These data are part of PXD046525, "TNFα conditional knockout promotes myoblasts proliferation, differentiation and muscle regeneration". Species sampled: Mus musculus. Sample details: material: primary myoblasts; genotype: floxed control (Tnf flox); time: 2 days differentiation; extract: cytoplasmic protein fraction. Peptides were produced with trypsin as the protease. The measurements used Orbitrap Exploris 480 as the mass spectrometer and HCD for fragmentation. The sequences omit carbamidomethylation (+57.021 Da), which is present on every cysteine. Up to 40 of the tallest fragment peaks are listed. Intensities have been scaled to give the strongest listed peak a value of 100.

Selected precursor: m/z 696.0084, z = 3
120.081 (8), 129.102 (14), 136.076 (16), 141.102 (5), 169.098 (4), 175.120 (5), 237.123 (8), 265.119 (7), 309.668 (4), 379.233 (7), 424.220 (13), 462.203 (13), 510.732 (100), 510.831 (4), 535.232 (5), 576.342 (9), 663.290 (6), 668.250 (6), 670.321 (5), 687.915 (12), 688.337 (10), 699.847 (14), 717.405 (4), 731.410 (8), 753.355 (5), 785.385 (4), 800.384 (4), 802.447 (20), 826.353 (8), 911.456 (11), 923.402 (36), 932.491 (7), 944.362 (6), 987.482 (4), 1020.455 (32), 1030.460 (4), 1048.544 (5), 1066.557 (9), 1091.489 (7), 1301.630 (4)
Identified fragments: 175.120 is y1 | 535.232 is y4 | 663.290 is y5 | 826.353 is y6 | 923.402 is y7 | 462.203 is y7^2 | 1020.455 is y8 | 510.732 is y8^2 | 1091.489 is y9 | 1301.630 is y11 | 699.847 is y12^2 | 911.456 is y16^2 | 265.119 is b2 | 688.337 is b6 | 785.385 is b7 | 1066.557 is b10 | 670.321 is b6-18 | 1048.544 is b10-18 | 237.123 is a2 | 141.102 is internal AP-28 | 169.098 is internal AP | 379.233 is internal PPIA | 424.220 is internal PPTQ | 136.076 is imm(Y)
Peptide matches:
#1 YTPPTQPPIAPPYQEACR: 99%
Modifications: only the fixed ones; Calculated mass: 2084.9990 Da; Precursor error: +2.1 ppm; Matched intensity: 74%; Bond coverage: 10 of 17; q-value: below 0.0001; From protein: tRNA (cytidine(32)/guanosine(34)-2'-O)-methyltransferase (Ftsj1, Q8CBC7); Residues: 262-279; Protein's organism: Mus musculus; Order not fixed by the main ion series: Y1-T2, P3-Q6, P8-I9, E15-C17